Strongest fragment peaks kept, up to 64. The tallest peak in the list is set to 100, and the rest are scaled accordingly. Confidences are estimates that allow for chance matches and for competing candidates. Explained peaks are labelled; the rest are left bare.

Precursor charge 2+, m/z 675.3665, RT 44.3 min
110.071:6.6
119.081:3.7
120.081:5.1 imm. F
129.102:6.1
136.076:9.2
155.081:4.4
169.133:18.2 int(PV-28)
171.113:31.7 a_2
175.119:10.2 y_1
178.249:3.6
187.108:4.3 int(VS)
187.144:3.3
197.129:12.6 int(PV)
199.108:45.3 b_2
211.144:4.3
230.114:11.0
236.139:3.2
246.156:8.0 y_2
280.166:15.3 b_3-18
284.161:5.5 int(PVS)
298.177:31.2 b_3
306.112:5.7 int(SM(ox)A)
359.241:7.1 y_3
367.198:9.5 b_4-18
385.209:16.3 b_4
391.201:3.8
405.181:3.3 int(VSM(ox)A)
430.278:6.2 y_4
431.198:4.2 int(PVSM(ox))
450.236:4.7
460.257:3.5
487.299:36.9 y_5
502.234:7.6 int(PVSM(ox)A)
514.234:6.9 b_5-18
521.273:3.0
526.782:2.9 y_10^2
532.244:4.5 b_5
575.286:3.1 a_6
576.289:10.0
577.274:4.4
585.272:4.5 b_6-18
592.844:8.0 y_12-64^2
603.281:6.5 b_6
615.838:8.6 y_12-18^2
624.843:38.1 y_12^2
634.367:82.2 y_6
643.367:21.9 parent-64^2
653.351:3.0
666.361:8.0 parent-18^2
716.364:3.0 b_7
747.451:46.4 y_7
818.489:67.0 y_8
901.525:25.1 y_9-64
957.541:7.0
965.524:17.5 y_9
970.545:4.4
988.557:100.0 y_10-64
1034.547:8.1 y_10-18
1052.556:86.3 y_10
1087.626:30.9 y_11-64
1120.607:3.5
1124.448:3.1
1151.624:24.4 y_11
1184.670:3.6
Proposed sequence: TPVSM(ox)AIFGALAR (0.99)
Elemental formula: C60H100N16O17S
Mass error: +0.8 ppm
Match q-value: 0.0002
Residues whose order the peaks leave open: none

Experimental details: The sample was obtained from Prevotella intermedia ATCC 25611 = DSM 20706. Recorded for this sample: strain: ATCC 25611. Protein digestion was performed with trypsin. Data were collected on Orbitrap Fusion Lumos.